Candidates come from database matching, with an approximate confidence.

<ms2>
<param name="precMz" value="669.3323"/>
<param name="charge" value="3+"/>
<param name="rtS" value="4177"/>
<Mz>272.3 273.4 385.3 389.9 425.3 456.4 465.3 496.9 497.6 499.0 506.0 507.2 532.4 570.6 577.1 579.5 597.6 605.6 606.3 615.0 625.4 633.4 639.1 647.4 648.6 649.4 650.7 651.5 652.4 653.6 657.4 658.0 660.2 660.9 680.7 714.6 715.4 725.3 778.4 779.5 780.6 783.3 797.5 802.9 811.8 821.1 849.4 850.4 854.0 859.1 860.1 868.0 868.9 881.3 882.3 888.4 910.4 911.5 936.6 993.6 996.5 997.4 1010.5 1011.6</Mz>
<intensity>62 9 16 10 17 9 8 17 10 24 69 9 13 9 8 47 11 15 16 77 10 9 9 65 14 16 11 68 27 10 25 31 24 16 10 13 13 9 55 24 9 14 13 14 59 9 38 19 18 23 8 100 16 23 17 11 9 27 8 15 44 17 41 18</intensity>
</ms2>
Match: QLAEQNLNVFAMDM(+15.99)IPR (98%)
Modifications: oxidation on M14 | Elemental formula: C86H140N24O27S2 | Precursor error: -0.5 ppm | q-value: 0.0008
Ions assigned: y2 = 272.3, y3 = 385.3, y6++ = 389.9, y7++ or b4-NH3 = 425.3, b8++ = 456.4, b9-H2O++ = 496.9, y8++ = 499.0, b9++ = 506.0, y4 = 532.4, b10++ = 579.5, b11++ = 615.0, y5 = 647.4, y6 = 778.4, b7 = 797.5, b14++ = 811.8, y7 = 849.4, y7 iso1 = 850.4, b15-H2O++ = 859.1, b15++ = 868.0, b8 = 911.5, y8 = 996.5, y8 iso1 = 997.4, b9 = 1010.5, b9 iso1 = 1011.6

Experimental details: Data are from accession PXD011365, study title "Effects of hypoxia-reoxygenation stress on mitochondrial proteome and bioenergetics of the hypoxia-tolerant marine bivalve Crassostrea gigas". Species sampled: Magallana gigas. Conditions of this sample: material: gill mitochondria. Digested with trypsin. Ion dissociation was performed by CID. Low-resolution MS/MS; allow 0.5 m/z on fragment masses.